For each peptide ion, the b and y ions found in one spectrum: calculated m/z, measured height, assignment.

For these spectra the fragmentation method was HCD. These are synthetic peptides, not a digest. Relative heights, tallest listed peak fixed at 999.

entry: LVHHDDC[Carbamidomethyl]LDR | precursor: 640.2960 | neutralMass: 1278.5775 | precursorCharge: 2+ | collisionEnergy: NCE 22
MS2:
175.119 70 <y1> | 213.160 20 <b2> | 350.219 200 <b3> | 465.690 50 <y7²⁺> | 487.278 40 <b4> | 534.220 999 <y8²⁺> |
563.261 70 <y4> | 583.754 100 <y9²⁺> | 602.305 30 <b5> | 678.288 60 <y5> | 717.331 50 <b6> | 793.315 100 <y6> |
930.373 280 <y7> | 1067.432 50 <y8> | 1105.473 60 <b9>

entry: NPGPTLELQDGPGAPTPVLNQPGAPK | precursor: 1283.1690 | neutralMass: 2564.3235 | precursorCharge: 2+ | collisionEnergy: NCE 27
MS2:
212.103 50 <b2> | 244.166 350 <y2> | 269.124 10 <b3> | 315.203 50 <y3> | 372.224 40 <y4> | 467.225 40 <b5> |
469.277 999 <y5> | 580.309 170 <b6> | 597.336 130 <y6> | 709.352 160 <b7> | 711.378 210 <y7> | 822.436 160 <b8> |
824.462 240 <y8> | 923.531 10 <y9> | 950.494 140 <b9> | 993.518 10 <y20²⁺> | 1020.584 370 <y10> | 1050.060 20 <y21²⁺> |
1065.521 400 <b10> | 1121.631 20 <y11> | 1122.543 120 <b11> | 1149.110 100 <y23²⁺> | 1177.621 370 <y24²⁺> | 1218.684 889 <y12> |
1226.148 599 <y25²⁺> | 1276.617 40 <b13> | 1289.721 90 <y13> | 1346.743 40 <y14> | 1347.654 290 <b14> | 1443.795 220 <y15> |
1500.817 420 <y16> | 1545.754 70 <b16> | 1615.844 150 <y17> | 1741.875 40 <b18> | 1743.902 100 <y18> | 1854.960 30 <b19> |
1856.986 80 <y19> | 1969.003 20 <b20> | 1986.029 50 <y20>

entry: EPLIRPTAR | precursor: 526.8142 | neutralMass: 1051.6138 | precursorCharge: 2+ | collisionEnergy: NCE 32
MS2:
175.119 110 <y1> | 413.767 20 <y7²⁺> | 444.257 120 <y4> | 462.293 999 <y8²⁺> | 609.372 10 <b5> | 878.509 30 <b8>

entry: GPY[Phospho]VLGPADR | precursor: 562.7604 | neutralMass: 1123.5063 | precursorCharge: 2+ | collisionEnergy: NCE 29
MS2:
155.081 90 <b2> | 175.119 100 <y1> | 290.146 10 <y2> | 398.111 430 <b3> | 458.236 240 <y4> | 497.180 450 <b4> |
515.257 999 <y5> | 534.250 270 <y9²⁺> | 610.264 240 <b5> | 628.341 659 <y6> | 667.285 70 <b6> | 727.410 290 <y7> |
970.439 180 <y8>

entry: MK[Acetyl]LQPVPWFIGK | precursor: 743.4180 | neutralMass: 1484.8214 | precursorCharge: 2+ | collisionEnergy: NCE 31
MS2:
204.134 130 <y2> | 302.153 999 <b2> | 317.218 100 <y3> | 415.237 400 <b3> | 464.287 150 <y4> | 543.296 100 <b4> |
650.366 30 <y5> | 739.417 50 <b6> | 747.419 859 <y6> | 846.487 40 <y7> | 943.540 779 <y8> | 1071.599 60 <y9> |
1184.683 240 <y10>

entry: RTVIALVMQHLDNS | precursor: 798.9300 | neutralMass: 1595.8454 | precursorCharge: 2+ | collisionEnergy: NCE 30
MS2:
220.093 90 <y2> | 442.773 70 <b8²⁺> | 448.204 70 <y4> | 470.309 90 <b4> | 541.346 110 <b5> | 575.332 929 <b10²⁺> |
585.263 330 <y5> | 631.874 420 <b11²⁺> | 654.430 280 <b6> | 689.387 999 <b12²⁺> | 713.321 90 <y6> | 746.409 440 <b13²⁺> |
753.498 410 <b7> | 844.362 150 <y7> | 884.539 330 <b8> | 943.430 70 <y8> | 1012.597 849 <b9> | 1149.656 160 <b10> |
1240.635 140 <y11>

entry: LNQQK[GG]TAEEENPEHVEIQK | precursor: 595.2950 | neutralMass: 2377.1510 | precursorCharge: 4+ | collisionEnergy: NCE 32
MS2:
147.113 509 <y1> | 228.134 400 <b2> | 275.171 210 <y2> | 356.193 190 <b3> | 377.216 150 <y6²⁺> | 388.255 180 <y3> |
484.251 300 <b4> | 490.264 689 <y8²⁺> | 517.298 240 <y4> | 547.285 410 <y9²⁺> | 611.807 180 <y10²⁺> | 616.366 290 <y5> |
676.328 549 <y11²⁺> | 717.682 70 <y17³⁺> | 740.849 529 <y12²⁺> | 744.689 80 <b18³⁺> | 753.425 529 <y6> | 776.368 639 <y13²⁺> |
826.892 410 <y14²⁺> | 882.468 170 <y7> | 979.521 999 <y8> | 1093.564 140 <y9> | 1222.606 140 <y10> | 1351.649 80 <y11>

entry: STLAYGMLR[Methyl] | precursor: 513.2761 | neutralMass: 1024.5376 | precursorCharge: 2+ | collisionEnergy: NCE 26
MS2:
189.087 210 <b2> | 189.135 130 <y1> | 302.171 220 <b3> | 302.219 40 <y2> | 327.176 40 <y5²⁺> | 373.208 180 <b4> |
419.236 100 <y7²⁺> | 433.259 20 <y3> | 469.760 40 <y8²⁺> | 490.281 539 <y4> | 653.344 999 <y5> | 724.381 889 <y6> |
837.465 430 <y7>

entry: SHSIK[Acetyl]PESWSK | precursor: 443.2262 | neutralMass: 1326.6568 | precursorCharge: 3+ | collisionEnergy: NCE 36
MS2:
147.113 370 <y1> | 225.098 999 <b2> | 234.145 280 <y2> | 312.130 539 <b3> | 367.179 90 <y6²⁺> | 420.224 130 <y3> |
425.214 150 <b4> | 507.256 250 <y4> | 595.320 110 <b5> | 636.299 120 <y5> | 733.352 360 <y6>

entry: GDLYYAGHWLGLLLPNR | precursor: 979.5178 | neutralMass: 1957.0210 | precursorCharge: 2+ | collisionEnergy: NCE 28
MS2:
175.119 80 <y1> | 286.140 300 <b3> | 289.162 20 <y2> | 386.215 999 <y3> | 449.203 230 <b4> | 499.299 410 <y4> |
609.859 170 <y10²⁺> | 612.266 100 <b5> | 612.383 200 <y5> | 638.370 70 <y11²⁺> | 673.888 170 <y12²⁺> | 683.304 100 <b6> |
725.467 100 <y6> | 740.325 50 <b7> | 755.420 390 <y13²⁺> | 782.488 589 <y7> | 836.952 210 <y14²⁺> | 877.384 330 <b8> |
893.494 549 <y15²⁺> | 895.572 509 <y8> | 951.007 60 <y16²⁺> | 1063.463 270 <b9> | 1081.652 609 <y9> | 1176.547 230 <b10> |
1218.711 270 <y10> | 1233.569 70 <b11> | 1275.732 529 <y11> | 1346.769 370 <y12> | 1459.737 130 <b13> | 1509.833 130 <y13> |
1572.821 190 <b14>

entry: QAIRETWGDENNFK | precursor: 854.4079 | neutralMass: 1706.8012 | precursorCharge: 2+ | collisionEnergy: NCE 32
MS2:
147.113 500 <y1> | 294.181 721 <y2> | 408.224 111 <y3> | 522.267 278 <y4> | 593.778 166 <b10²⁺> | 598.331 111 <b5> |
650.799 111 <b11²⁺> | 651.310 500 <y5> | 707.821 278 <b12²⁺> | 781.355 166 <b13²⁺> | 823.358 278 <y7> | 885.458 444 <b7> |
942.479 166 <b8> | 1057.506 999 <b9> | 1414.635 611 <b12> | 1561.703 222 <b13>

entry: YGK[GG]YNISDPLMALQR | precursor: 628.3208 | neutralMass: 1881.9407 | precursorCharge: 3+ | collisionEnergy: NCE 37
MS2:
175.119 210 <y1> | 221.092 30 <b2> | 303.178 80 <y2> | 370.672 10 <b5²⁺> | 414.742 100 <y7²⁺> | 416.262 170 <y3> |
463.230 240 <b3> | 487.299 480 <y4> | 528.243 20 <b8²⁺> | 618.339 999 <y5> | 626.293 110 <b4> | 731.423 390 <y6> |
740.336 190 <b5> | 828.476 939 <y7> | 853.420 70 <b6> | 943.503 140 <y8> | 1030.535 120 <y9> | 1055.479 50 <b8>

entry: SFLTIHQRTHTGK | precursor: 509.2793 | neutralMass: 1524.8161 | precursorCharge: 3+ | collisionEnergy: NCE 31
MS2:
147.113 42 <y1> | 204.134 42 <y2> | 235.108 308 <b2> | 305.182 74 <y3> | 348.192 32 <b3> | 414.228 21 <y7²⁺> |
442.241 11 <y4> | 449.239 21 <b4> | 482.757 255 <y8²⁺> | 539.299 170 <y9²⁺> | 543.289 11 <y5> | 589.823 606 <y10²⁺> |
646.365 999 <y11²⁺> | 699.382 32 <b6> | 719.899 53 <y12²⁺> | 827.441 42 <b7> | 964.507 32 <y8>

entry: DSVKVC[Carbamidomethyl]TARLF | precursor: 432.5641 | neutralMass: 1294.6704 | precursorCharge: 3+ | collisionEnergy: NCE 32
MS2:
166.086 210 <y1> | 203.066 280 <b2> | 279.170 60 <y2> | 304.182 10 <y5²⁺> | 384.197 50 <y6²⁺> | 430.230 20 <b4> |
433.731 10 <y7²⁺> | 435.271 220 <y3> | 497.779 999 <y8²⁺> | 506.309 619 <y4> | 509.261 30 <b9²⁺> | 529.298 70 <b5> |
547.313 270 <y9²⁺> | 590.829 90 <y10²⁺> | 607.356 629 <y5> | 689.329 10 <b6> | 767.387 799 <y6> | 866.455 799 <y7> |
994.550 80 <y8>